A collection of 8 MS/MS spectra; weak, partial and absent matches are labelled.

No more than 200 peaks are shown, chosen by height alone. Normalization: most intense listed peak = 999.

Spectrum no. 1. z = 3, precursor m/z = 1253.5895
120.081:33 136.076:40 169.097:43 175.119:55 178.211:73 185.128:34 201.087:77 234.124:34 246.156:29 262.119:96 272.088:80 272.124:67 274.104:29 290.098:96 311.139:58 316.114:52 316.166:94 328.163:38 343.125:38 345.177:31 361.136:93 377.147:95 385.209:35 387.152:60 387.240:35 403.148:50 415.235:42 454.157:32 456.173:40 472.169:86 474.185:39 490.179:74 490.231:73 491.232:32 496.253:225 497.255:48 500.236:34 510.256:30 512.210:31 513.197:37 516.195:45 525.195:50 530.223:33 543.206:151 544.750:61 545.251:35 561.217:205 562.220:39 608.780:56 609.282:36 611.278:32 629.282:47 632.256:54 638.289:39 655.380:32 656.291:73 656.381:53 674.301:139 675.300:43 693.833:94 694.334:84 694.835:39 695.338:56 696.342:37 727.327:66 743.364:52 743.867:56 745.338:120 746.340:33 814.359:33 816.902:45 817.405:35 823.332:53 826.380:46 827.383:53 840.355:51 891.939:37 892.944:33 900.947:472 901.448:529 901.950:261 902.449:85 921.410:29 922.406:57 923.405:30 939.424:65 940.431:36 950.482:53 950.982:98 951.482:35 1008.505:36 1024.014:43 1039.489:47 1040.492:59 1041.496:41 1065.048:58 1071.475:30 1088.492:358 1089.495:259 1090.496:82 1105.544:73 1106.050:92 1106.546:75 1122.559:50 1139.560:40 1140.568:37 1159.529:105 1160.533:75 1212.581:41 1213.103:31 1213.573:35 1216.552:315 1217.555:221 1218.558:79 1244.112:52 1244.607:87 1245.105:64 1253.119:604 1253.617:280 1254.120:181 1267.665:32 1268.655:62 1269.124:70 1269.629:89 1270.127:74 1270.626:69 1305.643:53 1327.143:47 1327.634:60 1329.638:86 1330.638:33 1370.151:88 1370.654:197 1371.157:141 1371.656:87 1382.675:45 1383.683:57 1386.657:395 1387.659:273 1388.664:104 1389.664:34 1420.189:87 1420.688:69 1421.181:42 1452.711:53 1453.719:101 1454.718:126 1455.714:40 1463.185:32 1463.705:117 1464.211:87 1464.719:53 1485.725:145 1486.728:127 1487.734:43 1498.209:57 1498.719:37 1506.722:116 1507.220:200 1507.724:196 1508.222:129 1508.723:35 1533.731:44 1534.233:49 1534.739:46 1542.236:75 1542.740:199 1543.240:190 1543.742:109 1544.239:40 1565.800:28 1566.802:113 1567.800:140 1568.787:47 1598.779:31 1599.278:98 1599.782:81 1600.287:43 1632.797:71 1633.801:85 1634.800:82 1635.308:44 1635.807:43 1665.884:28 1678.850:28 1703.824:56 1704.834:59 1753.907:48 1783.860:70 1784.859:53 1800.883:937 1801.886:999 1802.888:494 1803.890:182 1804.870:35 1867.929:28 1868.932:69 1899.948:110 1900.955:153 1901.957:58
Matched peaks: no ion series assigned
Peptide: no confident match

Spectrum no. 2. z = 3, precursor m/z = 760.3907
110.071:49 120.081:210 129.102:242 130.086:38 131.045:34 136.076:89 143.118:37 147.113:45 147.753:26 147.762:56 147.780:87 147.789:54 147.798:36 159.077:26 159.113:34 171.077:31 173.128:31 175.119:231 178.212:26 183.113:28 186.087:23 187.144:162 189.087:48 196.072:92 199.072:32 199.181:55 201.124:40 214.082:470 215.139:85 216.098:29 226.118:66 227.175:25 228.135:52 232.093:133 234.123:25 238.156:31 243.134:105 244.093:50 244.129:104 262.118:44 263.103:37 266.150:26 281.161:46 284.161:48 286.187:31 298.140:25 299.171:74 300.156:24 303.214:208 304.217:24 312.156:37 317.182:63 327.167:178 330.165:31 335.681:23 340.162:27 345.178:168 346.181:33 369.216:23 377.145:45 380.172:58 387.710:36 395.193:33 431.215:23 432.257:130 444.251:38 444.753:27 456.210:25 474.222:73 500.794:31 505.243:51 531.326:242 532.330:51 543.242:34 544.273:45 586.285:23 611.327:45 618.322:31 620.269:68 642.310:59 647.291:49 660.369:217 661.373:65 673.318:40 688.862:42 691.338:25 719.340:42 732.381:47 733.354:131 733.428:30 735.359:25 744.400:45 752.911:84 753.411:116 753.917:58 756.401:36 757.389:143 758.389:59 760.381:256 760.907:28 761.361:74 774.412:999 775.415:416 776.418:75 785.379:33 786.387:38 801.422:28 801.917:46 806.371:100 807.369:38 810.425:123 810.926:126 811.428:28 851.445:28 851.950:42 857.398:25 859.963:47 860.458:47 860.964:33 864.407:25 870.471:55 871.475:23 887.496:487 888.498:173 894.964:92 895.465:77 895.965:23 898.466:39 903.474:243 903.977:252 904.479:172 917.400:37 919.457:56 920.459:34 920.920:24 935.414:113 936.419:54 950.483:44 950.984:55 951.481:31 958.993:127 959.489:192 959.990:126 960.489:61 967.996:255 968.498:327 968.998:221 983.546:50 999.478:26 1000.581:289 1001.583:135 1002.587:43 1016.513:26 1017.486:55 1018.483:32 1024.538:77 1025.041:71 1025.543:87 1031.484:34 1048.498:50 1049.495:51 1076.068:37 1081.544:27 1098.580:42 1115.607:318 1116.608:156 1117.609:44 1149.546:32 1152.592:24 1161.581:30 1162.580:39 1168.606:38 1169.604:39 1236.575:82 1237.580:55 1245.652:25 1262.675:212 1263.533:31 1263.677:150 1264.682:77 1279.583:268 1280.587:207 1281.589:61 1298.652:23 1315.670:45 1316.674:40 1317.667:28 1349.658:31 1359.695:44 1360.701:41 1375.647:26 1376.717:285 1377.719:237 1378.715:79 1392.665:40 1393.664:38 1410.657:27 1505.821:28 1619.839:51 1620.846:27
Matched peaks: 175.119: y1, 303.214: y2, 432.257: y3, 531.326: y4, 660.369: y5, 774.412: y6, 387.710: y6++, 887.496: y7, 444.251: y7++, 1000.581: y8, 500.794: y8++, 1115.607: y9, 1262.675: y10, 1376.717: y11, 688.862: y11++, 752.911: y12++, 1619.839: y13, 810.425: y13++, 859.963: y14++, 903.474: y15++, 967.996: y16++, 1024.538: y17++, 286.187: y2-NH3, 756.401: y6-H2O, 757.389: y6-NH3, 870.471: y7-NH3, 983.546: y8-NH3, 1098.580: y9-NH3, 1245.652: y10-NH3, 1359.695: y11-NH3, 744.400: y12-NH3++, 801.422: y13-H2O++, 801.917: y13-NH3++, 851.445: y14-NH3++, 894.964: y15-NH3++, 958.993: y16-H2O++, 959.489: y16-NH3++, 187.144: internal TI-CO, 199.181: internal LI-CO, 215.139: internal TI, 216.098: internal NE-CO, 227.175: internal LI, 228.135: internal IN, 234.123: internal NF-CO, 243.134: internal IE, 244.093: internal NE, 244.129: internal DK, 262.118: internal NF, 263.103: internal FD, 312.156: internal IES-H2O, 330.165: internal IES, 377.145: internal NFD, 431.215: internal TIES, 505.243: internal DKNF, 120.081: immonium F, 304.217: y2 isotope, 444.753: y7++ isotope, 532.330: y4 isotope, 661.373: y5 isotope, 753.411: y12++ isotope, 753.917: y12++ 2nd isotope, 758.389: y6-NH3 isotope, 775.415: y6 isotope, 776.418: y6 2nd isotope, 810.926: y13++ isotope, 811.428: y13++ 2nd isotope, 851.950: y14-NH3++ isotope, 860.458: y14++ isotope, 860.964: y14++ 2nd isotope, 871.475: y7-NH3 isotope, 888.498: y7 isotope, 895.465: y15-NH3++ isotope, 895.965: y15-NH3++ 2nd isotope, 903.977: y15++ isotope, 904.479: y15++ 2nd isotope, 959.990: y16-NH3++ isotope, 960.489: y16-NH3++ 2nd isotope, 968.498: y16++ isotope, 968.998: y16++ 2nd isotope, 1001.583: y8 isotope, 1002.587: y8 2nd isotope, 1025.041: y17++ isotope, 1025.543: y17++ 2nd isotope, 1116.608: y9 isotope, 1117.609: y9 2nd isotope, 1263.677: y10 isotope, 1264.682: y10 2nd isotope, 1360.701: y11-NH3 isotope, 1377.719: y11 isotope, 1378.715: y11 2nd isotope, 1620.846: y13 isotope
Peptide: (+42.01)-STIESVDKNFDLINEVEKR with an M+1 precursor - 0.99
Stretches of unproven order: S1-T2

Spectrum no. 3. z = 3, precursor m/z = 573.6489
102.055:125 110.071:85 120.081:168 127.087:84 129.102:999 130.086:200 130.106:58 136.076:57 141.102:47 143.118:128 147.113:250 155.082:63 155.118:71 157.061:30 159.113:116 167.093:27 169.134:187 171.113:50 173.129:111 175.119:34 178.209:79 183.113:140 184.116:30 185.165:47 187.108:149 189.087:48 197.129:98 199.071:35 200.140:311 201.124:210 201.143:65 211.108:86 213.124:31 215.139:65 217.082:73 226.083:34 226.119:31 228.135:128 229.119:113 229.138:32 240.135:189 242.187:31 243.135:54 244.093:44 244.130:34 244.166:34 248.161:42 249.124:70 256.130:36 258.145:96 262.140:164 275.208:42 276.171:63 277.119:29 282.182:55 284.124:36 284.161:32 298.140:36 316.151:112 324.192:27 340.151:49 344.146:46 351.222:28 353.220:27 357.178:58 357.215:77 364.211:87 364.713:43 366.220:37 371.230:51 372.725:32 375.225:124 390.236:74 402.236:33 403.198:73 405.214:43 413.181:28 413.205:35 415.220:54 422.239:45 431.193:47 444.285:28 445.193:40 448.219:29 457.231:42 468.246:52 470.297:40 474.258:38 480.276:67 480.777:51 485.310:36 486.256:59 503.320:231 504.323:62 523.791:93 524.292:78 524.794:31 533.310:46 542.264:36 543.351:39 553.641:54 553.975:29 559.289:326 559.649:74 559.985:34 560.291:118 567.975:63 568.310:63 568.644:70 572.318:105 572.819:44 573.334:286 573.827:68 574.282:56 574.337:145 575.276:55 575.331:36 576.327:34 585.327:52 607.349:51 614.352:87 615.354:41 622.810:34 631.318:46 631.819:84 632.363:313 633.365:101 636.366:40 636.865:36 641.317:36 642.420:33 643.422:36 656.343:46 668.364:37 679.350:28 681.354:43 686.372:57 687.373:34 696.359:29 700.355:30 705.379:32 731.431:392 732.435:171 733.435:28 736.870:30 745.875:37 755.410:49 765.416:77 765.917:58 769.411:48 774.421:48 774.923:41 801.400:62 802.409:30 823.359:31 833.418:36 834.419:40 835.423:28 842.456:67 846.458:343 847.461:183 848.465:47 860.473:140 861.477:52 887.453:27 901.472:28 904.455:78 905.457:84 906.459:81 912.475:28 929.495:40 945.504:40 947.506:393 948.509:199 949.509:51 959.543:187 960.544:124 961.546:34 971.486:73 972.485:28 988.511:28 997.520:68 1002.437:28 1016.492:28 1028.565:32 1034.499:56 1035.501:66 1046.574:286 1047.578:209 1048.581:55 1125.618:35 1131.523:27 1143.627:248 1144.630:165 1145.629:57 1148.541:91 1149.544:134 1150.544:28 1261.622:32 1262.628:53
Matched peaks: no ion series assigned
Peptide: no peptide assigned

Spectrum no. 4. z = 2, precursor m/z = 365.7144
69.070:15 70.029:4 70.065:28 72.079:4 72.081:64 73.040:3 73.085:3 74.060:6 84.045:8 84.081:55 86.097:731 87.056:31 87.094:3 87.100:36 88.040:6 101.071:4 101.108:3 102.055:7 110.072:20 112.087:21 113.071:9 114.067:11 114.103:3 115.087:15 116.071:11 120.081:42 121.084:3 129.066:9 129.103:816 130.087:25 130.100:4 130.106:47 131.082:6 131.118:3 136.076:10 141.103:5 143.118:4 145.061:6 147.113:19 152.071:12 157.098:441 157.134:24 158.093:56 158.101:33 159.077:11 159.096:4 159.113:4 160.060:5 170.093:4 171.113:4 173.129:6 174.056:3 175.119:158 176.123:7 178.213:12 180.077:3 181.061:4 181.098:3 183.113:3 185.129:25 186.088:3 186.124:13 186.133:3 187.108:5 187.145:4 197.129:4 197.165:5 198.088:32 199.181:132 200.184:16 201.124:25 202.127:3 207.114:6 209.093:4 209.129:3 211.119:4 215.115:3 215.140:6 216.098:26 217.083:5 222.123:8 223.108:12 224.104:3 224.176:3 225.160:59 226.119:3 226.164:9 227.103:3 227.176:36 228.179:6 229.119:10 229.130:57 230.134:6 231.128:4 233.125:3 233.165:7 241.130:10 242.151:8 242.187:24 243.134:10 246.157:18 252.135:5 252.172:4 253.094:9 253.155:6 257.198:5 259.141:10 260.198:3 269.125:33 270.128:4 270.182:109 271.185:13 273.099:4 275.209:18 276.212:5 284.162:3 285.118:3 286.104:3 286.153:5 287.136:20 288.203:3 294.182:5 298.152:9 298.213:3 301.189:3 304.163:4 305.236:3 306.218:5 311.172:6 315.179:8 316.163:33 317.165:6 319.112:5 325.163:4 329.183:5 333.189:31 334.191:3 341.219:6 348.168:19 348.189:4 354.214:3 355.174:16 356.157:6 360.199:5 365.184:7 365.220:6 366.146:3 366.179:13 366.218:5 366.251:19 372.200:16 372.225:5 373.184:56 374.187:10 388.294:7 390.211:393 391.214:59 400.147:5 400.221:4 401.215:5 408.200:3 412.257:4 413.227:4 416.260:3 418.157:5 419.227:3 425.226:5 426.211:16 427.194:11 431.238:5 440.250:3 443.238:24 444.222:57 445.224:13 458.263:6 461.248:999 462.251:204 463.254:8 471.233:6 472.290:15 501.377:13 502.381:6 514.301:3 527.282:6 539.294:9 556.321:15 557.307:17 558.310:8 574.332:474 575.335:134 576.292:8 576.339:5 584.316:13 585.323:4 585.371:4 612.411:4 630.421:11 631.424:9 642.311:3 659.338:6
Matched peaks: 175.119: y1, 246.157: y2, 333.189: y3, 390.211: y4, 461.248: y5, 231.128: y5++, 574.332: y6, 158.093: y1-NH3, 229.130: y2-NH3, 315.179: y3-H2O, 316.163: y3-NH3, 372.200: y4-H2O, 373.184: y4-NH3, 443.238: y5-H2O, 444.222: y5-NH3, 222.123: y5-H2O++, 556.321: y6-H2O, 557.307: y6-NH3, 365.220: precursor++, 101.071: internal AG-CO, 129.066: internal AG, 131.082: internal SA-CO, 145.061: internal GS, 157.134: internal IA-CO, 159.077: internal SA, 185.129: internal IA, 198.088: internal AGS-H2O, 216.098: internal AGS, 242.151: internal IAG, 287.136: internal AGSA, 329.183: internal IAGS, 86.097: immonium L/I, 112.087: immonium R-NH3, 87.100: immonium L/I isotope, 159.096: y1-NH3 isotope, 176.123: y1 isotope, 186.133: internal IA isotope, 230.134: y2-NH3 isotope, 317.165: y3-NH3 isotope, 334.191: y3 isotope, 374.187: y4-NH3 isotope, 391.214: y4 isotope, 445.224: y5-NH3 isotope, 462.251: y5 isotope, 463.254: y5 2nd isotope, 558.310: y6-NH3 isotope, 575.335: y6 isotope, 576.339: y6 2nd isotope
Peptide: (+42.01)-IIAGSAR with an M+1 precursor - 0.90
Stretches of unproven order: none

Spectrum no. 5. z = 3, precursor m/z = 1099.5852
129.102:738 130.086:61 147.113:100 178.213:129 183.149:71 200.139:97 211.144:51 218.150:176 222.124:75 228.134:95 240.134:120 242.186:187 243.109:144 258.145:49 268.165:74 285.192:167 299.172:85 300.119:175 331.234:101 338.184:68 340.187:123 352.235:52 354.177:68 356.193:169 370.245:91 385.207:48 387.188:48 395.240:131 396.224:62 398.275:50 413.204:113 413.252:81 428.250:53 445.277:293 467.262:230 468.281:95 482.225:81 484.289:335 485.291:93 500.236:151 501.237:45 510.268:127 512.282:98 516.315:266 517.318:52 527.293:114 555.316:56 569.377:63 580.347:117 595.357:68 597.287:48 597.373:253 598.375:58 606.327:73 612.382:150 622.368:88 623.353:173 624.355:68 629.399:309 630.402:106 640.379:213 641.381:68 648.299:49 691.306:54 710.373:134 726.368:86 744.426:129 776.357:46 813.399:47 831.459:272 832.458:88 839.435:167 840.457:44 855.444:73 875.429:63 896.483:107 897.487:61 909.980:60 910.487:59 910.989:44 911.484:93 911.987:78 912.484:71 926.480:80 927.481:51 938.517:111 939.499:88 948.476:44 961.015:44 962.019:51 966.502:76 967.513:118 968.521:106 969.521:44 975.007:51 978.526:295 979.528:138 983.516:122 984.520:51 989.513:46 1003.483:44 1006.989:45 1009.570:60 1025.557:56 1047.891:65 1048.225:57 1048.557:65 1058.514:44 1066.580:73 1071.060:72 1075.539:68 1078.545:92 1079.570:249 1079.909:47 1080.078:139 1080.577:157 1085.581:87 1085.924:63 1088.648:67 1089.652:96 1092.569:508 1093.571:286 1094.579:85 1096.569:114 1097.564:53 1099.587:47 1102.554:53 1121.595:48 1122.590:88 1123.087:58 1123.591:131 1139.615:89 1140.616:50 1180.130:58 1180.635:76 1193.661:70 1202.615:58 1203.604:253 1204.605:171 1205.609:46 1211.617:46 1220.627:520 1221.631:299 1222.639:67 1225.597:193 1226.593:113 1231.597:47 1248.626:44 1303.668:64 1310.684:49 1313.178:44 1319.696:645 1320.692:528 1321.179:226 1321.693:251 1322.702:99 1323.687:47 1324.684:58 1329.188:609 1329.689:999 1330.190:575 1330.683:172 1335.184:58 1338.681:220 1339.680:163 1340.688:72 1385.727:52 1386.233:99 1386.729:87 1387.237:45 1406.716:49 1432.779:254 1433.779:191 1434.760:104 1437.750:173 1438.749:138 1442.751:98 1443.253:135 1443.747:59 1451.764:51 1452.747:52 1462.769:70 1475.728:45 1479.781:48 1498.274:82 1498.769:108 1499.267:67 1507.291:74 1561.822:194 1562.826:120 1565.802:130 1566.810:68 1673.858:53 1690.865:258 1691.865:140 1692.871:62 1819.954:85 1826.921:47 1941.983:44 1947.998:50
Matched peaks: 147.113: y1, 218.150: y2, 331.234: y3, 445.277: y4, 516.315: y5, 629.399: y6, 744.426: y7, 831.459: y8, 978.526: y9, 1092.569: y10, 1220.627: y11, 1319.696: y12, 1432.779: y13, 1561.822: y14, 1690.865: y15, 909.980: y16++, 1947.998: y17, 1079.570: y19++, 1329.188: y24++, 1385.727: y25++, 1442.751: y26++, 1047.891: y28+++, 129.102: y1-H2O, 130.086: y1-NH3, 200.139: y2-H2O, 428.250: y4-NH3, 1075.539: y10-NH3, 1202.615: y11-H2O, 1203.604: y11-NH3, 1071.060: y19-NH3++, 1498.274: y27-H2O++, 1121.595: b10-H2O, 1099.587: precursor+++, 183.149: internal LP-CO, 211.144: internal LP, 228.134: internal NL, 243.109: internal QN, 258.145: internal KQ(+0.98), 299.172: internal LAN, 300.119: internal PSD, 340.187: internal PIE, 387.188: internal EKE, 413.204: internal LPSD, 468.281: internal PIEK, 500.236: internal PSDLS, 597.287: internal PSDLSP, 726.368: internal PIEKEE, 501.237: internal PSDLS isotope, 517.318: y5 isotope, 630.402: y6 isotope, 832.458: y8 isotope, 910.487: y16++ isotope, 910.989: y16++ 2nd isotope, 911.484: y16++ 3rd isotope, 979.528: y9 isotope, 1048.225: y28+++ isotope, 1048.557: y28+++ 2nd isotope, 1080.078: y19++ isotope, 1080.577: y19++ 2nd isotope, 1093.571: y10 isotope, 1094.579: y10 2nd isotope, 1204.605: y11-NH3 isotope, 1205.609: y11-NH3 2nd isotope, 1221.631: y11 isotope, 1222.639: y11 2nd isotope, 1320.692: y12 isotope, 1321.693: y12 2nd isotope, 1322.702: y12 3rd isotope, 1329.689: y24++ isotope, 1330.190: y24++ 2nd isotope, 1330.683: y24++ 3rd isotope, 1386.233: y25++ isotope, 1386.729: y25++ 2nd isotope, 1387.237: y25++ 3rd isotope, 1433.779: y13 isotope, 1434.760: y13 2nd isotope, 1443.253: y26++ isotope, 1443.747: y26++ 2nd isotope, 1498.769: y27-H2O++ isotope, 1499.267: y27-H2O++ 2nd isotope, 1562.826: y14 isotope, 1691.865: y15 isotope, 1692.871: y15 2nd isotope
Peptide: (+42.01)-LKQ(+0.98)NLPSDLSPIEKEEIVQNFSDLANIAK - 0.70; or (+42.01)-LKQN(+0.98)LPSDLSPIEKEEIVQNFSDLANIAK - 0.25
The site of the modification is ambiguous.

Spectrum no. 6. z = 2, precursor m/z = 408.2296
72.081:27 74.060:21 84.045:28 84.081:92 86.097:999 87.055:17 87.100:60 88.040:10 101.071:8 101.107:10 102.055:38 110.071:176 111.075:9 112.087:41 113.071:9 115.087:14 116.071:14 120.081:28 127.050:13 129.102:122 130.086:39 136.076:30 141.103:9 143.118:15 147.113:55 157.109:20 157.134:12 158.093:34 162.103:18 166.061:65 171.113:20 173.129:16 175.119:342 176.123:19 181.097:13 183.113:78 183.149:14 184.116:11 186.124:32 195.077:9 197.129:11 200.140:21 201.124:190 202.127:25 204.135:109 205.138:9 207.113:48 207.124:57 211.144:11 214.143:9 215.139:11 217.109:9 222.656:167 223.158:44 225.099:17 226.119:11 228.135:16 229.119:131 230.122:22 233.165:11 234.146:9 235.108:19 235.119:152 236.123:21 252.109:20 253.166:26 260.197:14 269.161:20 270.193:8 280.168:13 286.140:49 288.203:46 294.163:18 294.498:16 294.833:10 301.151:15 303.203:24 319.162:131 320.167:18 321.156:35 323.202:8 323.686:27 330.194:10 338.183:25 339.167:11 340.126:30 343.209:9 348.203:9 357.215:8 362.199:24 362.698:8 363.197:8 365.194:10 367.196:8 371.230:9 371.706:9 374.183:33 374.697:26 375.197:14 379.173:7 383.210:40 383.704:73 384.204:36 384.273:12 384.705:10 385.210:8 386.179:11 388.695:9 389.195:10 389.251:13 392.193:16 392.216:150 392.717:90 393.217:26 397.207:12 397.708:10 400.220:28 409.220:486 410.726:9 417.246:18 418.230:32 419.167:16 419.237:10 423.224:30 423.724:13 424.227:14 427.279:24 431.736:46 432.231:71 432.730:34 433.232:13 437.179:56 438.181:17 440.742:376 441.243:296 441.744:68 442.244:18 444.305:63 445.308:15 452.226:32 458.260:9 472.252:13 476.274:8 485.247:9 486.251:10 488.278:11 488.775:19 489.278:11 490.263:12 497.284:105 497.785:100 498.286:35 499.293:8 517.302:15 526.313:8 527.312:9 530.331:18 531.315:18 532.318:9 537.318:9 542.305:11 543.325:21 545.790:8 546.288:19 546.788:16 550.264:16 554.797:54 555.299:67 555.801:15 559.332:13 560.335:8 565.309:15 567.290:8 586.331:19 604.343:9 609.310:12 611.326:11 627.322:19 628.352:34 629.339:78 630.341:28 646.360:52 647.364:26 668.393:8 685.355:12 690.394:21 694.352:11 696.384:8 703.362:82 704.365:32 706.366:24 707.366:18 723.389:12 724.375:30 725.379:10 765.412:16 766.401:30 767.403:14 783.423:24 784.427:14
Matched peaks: 147.113: y1, 204.135: y2, 319.162: y3, 418.230: y4, 531.315: y5, 129.102: y1-H2O, 130.086: y1-NH3, 186.124: y2-H2O, 301.151: y3-H2O, 400.220: y4-H2O, 385.210: internal LVDG, 72.081: immonium V, 84.045: immonium E-H2O, 84.081: immonium K-NH3, 86.097: immonium L/I, 88.040: immonium D, 101.107: immonium K, 102.055: immonium E, 87.100: immonium L/I isotope, 205.138: y2 isotope, 320.167: y3 isotope, 419.237: y4 isotope, 532.318: y5 isotope
Peptide: (+42.01)-EILVDGK - 0.99
Stretches of unproven order: E1-I2

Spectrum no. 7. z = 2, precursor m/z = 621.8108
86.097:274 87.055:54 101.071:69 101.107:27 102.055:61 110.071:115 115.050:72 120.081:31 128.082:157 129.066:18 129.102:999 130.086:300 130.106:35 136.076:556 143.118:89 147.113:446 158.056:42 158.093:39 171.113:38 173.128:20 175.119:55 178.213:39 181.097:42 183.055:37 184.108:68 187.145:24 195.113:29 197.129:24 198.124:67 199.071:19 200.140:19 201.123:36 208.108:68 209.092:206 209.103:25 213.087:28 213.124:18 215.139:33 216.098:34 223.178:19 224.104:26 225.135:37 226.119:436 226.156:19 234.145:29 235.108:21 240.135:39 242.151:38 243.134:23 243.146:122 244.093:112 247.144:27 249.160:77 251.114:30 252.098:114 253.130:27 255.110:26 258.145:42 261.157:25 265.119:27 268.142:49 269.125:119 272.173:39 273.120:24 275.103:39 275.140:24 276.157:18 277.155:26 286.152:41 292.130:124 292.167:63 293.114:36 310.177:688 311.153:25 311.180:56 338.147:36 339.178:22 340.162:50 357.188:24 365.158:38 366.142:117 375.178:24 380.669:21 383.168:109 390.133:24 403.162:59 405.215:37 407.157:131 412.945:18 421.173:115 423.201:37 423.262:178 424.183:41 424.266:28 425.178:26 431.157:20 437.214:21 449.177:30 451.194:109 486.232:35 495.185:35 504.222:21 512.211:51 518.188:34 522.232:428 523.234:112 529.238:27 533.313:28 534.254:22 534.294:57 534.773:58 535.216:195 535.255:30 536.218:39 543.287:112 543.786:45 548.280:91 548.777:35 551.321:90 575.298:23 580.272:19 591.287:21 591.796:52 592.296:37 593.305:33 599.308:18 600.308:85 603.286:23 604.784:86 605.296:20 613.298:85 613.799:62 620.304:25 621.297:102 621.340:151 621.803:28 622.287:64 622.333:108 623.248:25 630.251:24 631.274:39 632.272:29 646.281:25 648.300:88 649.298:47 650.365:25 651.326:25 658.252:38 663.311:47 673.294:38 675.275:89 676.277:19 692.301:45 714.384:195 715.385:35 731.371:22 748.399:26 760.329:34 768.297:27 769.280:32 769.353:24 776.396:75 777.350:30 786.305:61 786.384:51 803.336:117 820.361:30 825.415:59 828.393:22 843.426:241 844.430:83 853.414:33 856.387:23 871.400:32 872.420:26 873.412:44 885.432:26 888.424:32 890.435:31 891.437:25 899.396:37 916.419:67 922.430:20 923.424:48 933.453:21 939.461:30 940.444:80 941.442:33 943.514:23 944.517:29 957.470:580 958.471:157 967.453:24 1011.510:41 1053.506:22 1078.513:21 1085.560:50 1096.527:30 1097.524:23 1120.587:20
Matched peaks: 147.113: y1, 310.177: y2, 423.262: y3, 551.321: y4, 714.384: y5, 843.426: y6, 957.470: y7, 1085.560: y8, 543.287: y8++, 265.119: b4++, 129.102: y1-H2O, 130.086: y1-NH3, 292.167: y2-H2O, 533.313: y4-H2O, 534.294: y4-NH3, 825.415: y6-H2O, 939.461: y7-H2O, 940.444: y7-NH3, 534.773: y8-NH3++, 258.145: a2, 613.298: precursor-NH3++, 621.803: precursor++, 216.098: internal NE-CO, 242.151: internal QI, 243.146: internal KN, 244.093: internal NE, 249.160: internal IY-CO, 275.103: internal EY-H2O, 277.155: internal IY, 292.130: internal YQ, 293.114: internal EY, 403.162: internal EYQ-H2O, 405.215: internal YQI, 407.157: internal NEY, 421.173: internal EYQ, 534.254: internal EYQI, 535.216: internal NEYQ, 535.255: internal KNEY, 86.097: immonium L/I, 87.055: immonium N, 101.071: immonium Q, 101.107: immonium K, 102.055: immonium E, 136.076: immonium Y, 130.106: y1-H2O isotope, 311.180: y2 isotope, 424.266: y3 isotope, 536.218: internal NEYQ isotope, 543.786: y8++ isotope, 613.799: precursor-NH3++ isotope, 715.385: y5 isotope, 844.430: y6 isotope, 941.442: y7-NH3 isotope, 958.471: y7 isotope
Peptide: (+42.01)-N(+0.98)KNEYQIYK - 0.70; or (+42.01)-NKNEYQIYK with an M+1 precursor - 0.15
Either deamidation, or the instrument picked a heavier isotope.

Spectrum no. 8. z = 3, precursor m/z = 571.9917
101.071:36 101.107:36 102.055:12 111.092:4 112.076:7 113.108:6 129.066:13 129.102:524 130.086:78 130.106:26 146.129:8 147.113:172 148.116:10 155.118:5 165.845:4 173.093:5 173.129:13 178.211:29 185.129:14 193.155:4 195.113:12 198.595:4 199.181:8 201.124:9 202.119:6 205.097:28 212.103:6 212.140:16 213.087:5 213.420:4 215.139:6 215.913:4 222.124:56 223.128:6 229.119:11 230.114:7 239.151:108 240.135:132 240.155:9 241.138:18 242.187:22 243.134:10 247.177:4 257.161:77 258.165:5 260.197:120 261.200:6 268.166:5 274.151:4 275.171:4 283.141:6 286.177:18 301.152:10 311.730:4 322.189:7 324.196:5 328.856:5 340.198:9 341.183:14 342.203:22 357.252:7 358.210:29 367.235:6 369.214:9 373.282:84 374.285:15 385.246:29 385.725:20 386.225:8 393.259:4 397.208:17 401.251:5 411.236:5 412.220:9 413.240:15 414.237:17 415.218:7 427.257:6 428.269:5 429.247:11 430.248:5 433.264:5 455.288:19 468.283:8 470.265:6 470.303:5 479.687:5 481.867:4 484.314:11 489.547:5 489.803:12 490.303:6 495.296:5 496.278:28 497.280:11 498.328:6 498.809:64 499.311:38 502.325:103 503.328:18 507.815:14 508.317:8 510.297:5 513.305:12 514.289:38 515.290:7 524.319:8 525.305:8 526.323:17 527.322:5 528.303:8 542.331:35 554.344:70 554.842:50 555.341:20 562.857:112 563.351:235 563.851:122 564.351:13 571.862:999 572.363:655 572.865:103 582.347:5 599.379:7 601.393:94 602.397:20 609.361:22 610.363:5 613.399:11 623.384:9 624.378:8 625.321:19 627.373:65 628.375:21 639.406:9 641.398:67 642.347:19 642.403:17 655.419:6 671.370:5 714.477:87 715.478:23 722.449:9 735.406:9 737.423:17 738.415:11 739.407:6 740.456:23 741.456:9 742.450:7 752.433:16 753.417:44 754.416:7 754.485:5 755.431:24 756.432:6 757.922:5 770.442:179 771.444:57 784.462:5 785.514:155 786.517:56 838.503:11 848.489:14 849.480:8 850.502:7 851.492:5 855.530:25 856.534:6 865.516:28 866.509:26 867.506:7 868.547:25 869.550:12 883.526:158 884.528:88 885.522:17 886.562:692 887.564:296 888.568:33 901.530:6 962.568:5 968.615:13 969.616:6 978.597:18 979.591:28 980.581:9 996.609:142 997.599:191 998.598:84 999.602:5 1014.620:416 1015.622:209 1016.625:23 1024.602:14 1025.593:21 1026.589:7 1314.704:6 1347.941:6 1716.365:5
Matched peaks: 147.113: y1, 260.197: y2, 373.282: y3, 886.562: y8, 229.119: b2, 342.203: b3, 129.102: y1-H2O, 130.086: y1-NH3, 242.187: y2-H2O, 868.547: y8-H2O, 562.857: y10-H2O++, 563.351: y10-NH3++, 324.196: b3-H2O, 201.124: a2, 173.093: internal AT, 215.139: internal TI, 257.161: internal QK, 268.166: internal ATI-H2O, 286.177: internal ATI, 385.246: internal ATIV, 415.218: internal EATI, 101.071: immonium Q, 101.107: immonium K, 102.055: immonium E, 130.106: y1-H2O isotope, 148.116: y1 isotope, 258.165: internal QK isotope, 261.200: y2 isotope, 374.285: y3 isotope, 563.851: y10-NH3++ isotope, 564.351: y10-NH3++ 2nd isotope, 869.550: y8-H2O isotope, 887.564: y8 isotope, 888.568: y8 2nd isotope
Peptide: IN(+0.98)LDDQKEATIVLLK - 0.99
Stretches of unproven order: I1-N2, D4-K7, E8-V12

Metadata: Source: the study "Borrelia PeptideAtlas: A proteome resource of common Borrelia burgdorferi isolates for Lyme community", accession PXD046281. The biological source of the sample is Borreliella burgdorferi.